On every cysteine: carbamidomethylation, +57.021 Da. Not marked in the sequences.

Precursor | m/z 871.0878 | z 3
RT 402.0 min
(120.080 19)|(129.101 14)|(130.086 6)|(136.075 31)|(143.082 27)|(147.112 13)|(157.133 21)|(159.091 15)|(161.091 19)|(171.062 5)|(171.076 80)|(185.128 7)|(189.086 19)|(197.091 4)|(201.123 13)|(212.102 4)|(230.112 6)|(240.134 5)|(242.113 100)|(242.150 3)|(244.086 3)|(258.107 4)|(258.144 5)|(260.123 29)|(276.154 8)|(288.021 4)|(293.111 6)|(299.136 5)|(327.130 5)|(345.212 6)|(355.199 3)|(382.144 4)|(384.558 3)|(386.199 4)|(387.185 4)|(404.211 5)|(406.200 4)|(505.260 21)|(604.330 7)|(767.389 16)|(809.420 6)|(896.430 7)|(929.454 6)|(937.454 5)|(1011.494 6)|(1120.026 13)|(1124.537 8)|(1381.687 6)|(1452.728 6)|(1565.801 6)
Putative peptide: STAISMYYELAEKDLEYVTQEK
Estimated confidence: 99%
Mods: none | Molecular formula: C116H179N25O41S | Bond coverage: 15 of 21 | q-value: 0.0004 | From protein: Tr-type G domain-containing protein (TRIADDRAFT_37398, B3RSP1) | Residues: 60-81 | Precursor neutral mass: 2610.242 Da | Order taken from the database: S1-T2, S5-Y7, Y8-E9, E12-K13, D14-L15
Fragment matches:
129.101: y1-H2O
130.086: y1-NH3
136.075: Y immonium
147.112: y1
157.133: int. AI-CO
161.091: a2
171.076: b2-H2O
185.128: int. AI
189.086: b2
201.123: int. IS
212.102: int. TQ-H2O
230.112: int. TQ
242.113: b3-H2O
258.107: int. QE
258.144: y2-H2O
260.123: b3
276.154: y2
293.111: int. YE
299.136: int. YY-CO
327.130: int. YY
355.199: b4-H2O
382.144: int. SMY
386.199: y3-H2O
387.185: y3-NH3
404.211: y3
505.260: y4
604.330: y5
767.389: y6
896.430: y7
929.454: y15^2
1120.026: y18^2
1124.537: y9
1381.687: y11
1452.728: y12
1565.801: y13

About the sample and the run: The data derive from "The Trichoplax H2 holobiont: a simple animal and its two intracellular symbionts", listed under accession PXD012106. Organism of origin: Trichoplax sp. H2. Conditions of this sample: material: whole animals. Protease: trypsin. The instrument was Q Exactive, and the fragmentation method was HCD.